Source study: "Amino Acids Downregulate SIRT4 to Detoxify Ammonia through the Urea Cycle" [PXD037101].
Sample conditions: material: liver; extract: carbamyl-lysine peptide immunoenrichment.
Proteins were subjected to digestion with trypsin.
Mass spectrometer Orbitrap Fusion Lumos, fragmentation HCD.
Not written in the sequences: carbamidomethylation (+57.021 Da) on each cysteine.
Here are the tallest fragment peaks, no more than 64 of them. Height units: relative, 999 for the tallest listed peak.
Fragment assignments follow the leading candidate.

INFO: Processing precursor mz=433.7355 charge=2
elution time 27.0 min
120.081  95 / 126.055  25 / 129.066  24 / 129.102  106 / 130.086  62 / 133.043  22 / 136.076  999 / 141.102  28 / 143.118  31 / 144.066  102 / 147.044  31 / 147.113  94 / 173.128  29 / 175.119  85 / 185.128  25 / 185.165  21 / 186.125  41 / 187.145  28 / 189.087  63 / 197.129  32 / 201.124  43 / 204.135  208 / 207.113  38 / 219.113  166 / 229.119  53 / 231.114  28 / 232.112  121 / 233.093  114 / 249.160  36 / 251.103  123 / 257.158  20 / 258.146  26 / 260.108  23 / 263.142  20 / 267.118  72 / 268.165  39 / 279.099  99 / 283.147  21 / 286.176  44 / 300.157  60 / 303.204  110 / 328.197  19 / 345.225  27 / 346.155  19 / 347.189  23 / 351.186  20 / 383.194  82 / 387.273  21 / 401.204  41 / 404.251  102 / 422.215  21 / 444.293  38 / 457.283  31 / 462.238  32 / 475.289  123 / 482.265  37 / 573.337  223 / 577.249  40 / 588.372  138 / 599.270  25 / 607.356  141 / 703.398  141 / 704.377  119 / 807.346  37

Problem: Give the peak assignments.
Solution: y1-H2O 129.102, y1-NH3 130.086, Y immonium 136.076, y1 147.113, TV-CO internal 173.128, LA internal 185.128, y2-H2O 186.125, TV internal 201.124, y2 204.135, DL internal 229.119, a2 251.103, TVG internal 258.146, b2 279.099, y3-NH3 286.176, DLA internal 300.157, y3 303.204, DLAT internal 401.204, y4 404.251, y5 475.289, y6 588.372, y7 703.398

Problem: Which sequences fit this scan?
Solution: YDLATVGK
Estimated confidence: 99%
Lower-ranked matches: none

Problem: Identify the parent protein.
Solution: GPI-anchor transamidase component GPAA1 (Gpaa1, Q9WTK3), residues 330 to 337.

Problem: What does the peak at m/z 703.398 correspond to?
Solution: The signal at m/z 703.398 corresponds to y7, namely the last 7 residues (DLATVGK), charge 1+.

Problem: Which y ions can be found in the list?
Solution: y1, y2, y3, y4, y5, y6 and y7.

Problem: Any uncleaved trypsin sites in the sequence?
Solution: Zero missed sites.